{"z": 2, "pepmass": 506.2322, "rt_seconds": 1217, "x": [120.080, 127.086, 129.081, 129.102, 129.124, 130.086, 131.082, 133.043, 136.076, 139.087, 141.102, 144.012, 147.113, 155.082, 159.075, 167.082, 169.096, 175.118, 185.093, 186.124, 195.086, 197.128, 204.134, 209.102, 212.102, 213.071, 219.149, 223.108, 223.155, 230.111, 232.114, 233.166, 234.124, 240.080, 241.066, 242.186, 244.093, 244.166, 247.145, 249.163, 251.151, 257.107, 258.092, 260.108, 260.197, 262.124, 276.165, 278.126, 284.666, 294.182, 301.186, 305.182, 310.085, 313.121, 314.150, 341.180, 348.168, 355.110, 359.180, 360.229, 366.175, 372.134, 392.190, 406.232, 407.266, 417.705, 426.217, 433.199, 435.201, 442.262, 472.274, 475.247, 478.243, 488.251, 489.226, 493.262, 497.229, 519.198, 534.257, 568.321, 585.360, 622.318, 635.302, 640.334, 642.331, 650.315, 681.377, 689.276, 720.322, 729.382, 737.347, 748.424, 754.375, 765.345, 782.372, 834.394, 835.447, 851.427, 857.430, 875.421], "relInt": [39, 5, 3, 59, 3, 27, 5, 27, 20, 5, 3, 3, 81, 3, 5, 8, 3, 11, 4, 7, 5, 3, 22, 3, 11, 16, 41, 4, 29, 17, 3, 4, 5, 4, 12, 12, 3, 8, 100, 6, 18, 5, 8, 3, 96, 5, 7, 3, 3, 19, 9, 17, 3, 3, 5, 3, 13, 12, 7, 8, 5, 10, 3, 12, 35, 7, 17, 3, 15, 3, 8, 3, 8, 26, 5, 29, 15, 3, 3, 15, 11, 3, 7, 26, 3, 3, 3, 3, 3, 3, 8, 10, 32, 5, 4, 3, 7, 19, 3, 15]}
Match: C[Carbamidomethyl]PNFSTTGK 0.99
Chemical formula: C42H66N12O15S; Precursor error: +0.7 ppm; Backbone bonds with an ion: 8 of 8; Source protein: Flavin-containing monooxygenase 3 (Fmo3, P97501); Protein positions: 116-124; Species: Mus musculus; Neutral mass: 1010.450 Da; Order not shown by the fragments: none
Marked peaks: y1 at 147.113, y2 at 204.134, y3 at 305.182, y4 at 406.232, y5 at 493.262, y6 at 640.334, y7 at 754.375, y8 at 851.427, y8^2 at 426.217, b2 at 258.092, b3 at 372.134, b4 at 519.198, y1-H2O at 129.102, y1-NH3 at 130.086, y2-H2O at 186.124, y5-H2O at 475.247, y6-H2O at 622.318, y7-NH3 at 737.347, y8-NH3 at 834.394, y8-NH3^2 at 417.705, b2-H2O at 240.080, b3-NH3 at 355.110, b6-H2O at 689.276, a1 at 133.043, prec-H2O^2 at 497.229, Imm-F at 120.080

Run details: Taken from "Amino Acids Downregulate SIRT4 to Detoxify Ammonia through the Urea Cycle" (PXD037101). Organism: Mus musculus. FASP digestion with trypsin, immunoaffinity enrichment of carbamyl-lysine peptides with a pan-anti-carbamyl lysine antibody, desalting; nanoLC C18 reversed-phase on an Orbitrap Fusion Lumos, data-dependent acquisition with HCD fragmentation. Recorded for this sample: material: liver; extract: carbamyl-lysine peptide immunoenrichment. The protease here was trypsin. Spectra from Orbitrap Fusion Lumos, fragmentation method HCD.